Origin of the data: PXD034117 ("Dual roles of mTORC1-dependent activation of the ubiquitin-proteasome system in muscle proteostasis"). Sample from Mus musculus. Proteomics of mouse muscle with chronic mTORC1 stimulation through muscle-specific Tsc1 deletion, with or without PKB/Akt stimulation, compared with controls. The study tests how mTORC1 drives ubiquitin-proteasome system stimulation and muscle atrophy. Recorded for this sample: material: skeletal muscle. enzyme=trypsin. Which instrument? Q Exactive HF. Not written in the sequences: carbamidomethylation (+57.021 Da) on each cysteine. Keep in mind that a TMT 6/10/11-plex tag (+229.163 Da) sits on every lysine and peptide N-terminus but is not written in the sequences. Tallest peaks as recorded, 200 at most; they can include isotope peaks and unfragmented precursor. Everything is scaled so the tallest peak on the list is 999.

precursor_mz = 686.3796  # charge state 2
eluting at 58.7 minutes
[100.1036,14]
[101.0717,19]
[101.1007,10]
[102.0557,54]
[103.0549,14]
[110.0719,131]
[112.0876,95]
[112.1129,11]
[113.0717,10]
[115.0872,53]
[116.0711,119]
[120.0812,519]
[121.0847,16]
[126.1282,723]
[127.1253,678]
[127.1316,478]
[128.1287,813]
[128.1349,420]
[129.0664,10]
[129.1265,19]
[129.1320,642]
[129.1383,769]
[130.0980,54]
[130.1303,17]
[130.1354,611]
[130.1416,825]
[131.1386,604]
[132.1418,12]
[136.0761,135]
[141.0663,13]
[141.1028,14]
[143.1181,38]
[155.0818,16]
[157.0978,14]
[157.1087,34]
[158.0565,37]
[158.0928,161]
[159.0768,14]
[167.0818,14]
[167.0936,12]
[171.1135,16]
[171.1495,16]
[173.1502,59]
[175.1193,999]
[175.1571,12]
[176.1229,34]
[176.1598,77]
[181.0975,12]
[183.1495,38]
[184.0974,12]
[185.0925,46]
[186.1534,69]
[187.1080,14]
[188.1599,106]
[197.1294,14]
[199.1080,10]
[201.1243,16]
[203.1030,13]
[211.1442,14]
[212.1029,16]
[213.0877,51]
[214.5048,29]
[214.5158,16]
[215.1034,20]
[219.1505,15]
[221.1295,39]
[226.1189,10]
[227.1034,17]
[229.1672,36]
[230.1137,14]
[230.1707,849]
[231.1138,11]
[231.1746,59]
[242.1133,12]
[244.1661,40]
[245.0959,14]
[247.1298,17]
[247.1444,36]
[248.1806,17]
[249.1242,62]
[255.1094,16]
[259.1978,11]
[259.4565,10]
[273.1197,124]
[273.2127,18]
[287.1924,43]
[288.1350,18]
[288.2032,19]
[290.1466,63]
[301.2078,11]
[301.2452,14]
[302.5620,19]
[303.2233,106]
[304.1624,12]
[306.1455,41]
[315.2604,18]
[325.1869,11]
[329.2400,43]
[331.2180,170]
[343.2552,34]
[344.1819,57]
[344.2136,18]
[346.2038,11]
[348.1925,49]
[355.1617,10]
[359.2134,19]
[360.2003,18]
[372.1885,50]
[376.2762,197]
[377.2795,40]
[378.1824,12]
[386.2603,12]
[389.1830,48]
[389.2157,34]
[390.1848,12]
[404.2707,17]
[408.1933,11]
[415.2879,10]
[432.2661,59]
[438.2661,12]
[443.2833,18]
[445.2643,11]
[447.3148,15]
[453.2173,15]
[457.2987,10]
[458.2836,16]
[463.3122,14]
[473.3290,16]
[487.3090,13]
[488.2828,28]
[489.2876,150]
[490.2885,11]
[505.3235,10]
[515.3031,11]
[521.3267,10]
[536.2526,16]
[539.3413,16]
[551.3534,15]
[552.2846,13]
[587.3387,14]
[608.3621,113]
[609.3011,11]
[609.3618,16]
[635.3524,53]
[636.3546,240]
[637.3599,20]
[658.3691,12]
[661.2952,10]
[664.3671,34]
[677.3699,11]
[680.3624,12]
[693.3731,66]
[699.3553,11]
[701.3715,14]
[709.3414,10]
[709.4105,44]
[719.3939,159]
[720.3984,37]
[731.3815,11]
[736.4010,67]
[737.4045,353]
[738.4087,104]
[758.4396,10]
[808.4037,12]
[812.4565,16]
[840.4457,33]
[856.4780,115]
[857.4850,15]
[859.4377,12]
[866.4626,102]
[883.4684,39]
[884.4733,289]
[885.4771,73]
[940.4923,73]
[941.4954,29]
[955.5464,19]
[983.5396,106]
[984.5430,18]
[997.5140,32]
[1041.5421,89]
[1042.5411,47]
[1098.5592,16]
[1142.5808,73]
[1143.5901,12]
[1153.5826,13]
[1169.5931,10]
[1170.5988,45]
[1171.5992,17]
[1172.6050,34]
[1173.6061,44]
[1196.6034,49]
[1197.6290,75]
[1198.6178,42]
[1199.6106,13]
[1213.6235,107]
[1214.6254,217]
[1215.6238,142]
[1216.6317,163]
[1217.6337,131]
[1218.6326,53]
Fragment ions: 175.1193 y1 +R | 290.1466 y2 +D | 389.2157 y3 +V | 488.2828 y4 +V | 635.3524 y5 +F | 736.4010 y6 +T | 883.4684 y7 +F | 940.4923 y8 +G | 1041.5421 y9 +T | 331.2180 b1 +T | 432.2661 b2 +T | 489.2876 b3 +G | 636.3546 b4 +F | 737.4045 b5 +T | 884.4733 b6 +F | 983.5396 b7 +V | 1197.6290 b9 +VD | 157.1087 y1-H2O | 158.0928 y1-NH3 | 273.1197 y2-NH3 | 372.1885 y3-NH3 | 719.3939 b5-H2O | 866.4626 b6-H2O | 303.2233 a1 | 404.2707 a2 | 608.3621 a4 | 709.4105 a5 | 856.4780 a6 | 955.5464 a7 | 677.3699 precursor-H2O++ | 141.0663 internal-TG-H2O | 159.0768 internal-TG | 187.1080 internal-VD-CO | 215.1034 internal-VD | 219.1505 internal-FV-CO | 221.1295 internal-FT-CO | 231.1138 internal-FT-H2O | 247.1444 internal-FV | 249.1242 internal-FT | 288.1350 internal-TGF-H2O | 306.1455 internal-TGF | 348.1925 internal-TFV | 453.2173 internal-GFTF | 112.0876 Imm-R-NH3 | 120.0812 Imm-F | 230.1707 intact tag | 126.1282 reporter ion | 127.1253 reporter ion | 127.1316 reporter ion | 128.1287 reporter ion | 128.1349 reporter ion | 129.1265 reporter ion | 129.1320 reporter ion | 129.1383 reporter ion | 130.1303 reporter ion | 130.1354 reporter ion | 130.1416 reporter ion | 131.1386 reporter ion | 121.0847 Imm-F M+1 | 132.1418 reporter ion M+1 | 176.1229 y1 M+1 | 231.1746 intact tag M+1 | 490.2885 b3 M+1 | 609.3618 a4 M+1 | 637.3599 b4 M+1 | 720.3984 b5-H2O M+1 | 738.4087 b5 M+1 | 857.4850 a6 M+1 | 885.4771 b6 M+1 | 941.4954 y8 M+1 | 984.5430 b7 M+1 | 1042.5411 y9 M+1
Proposed peptide: TTGFTFVVDR (very high, 99%)
Mods: only the fixed ones; Calculated monoisotopic mass: 1370.7397 Da; Precursor error: +3.6 ppm; Explained intensity: 76%; Protein match: Lysocardiolipin acyltransferase 1 (Lclat1, Q3UN02); Position in protein: 197-206; Species: Mus musculus; Precursor neutral mass: 1370.745 Da; Order not shown by the fragments: none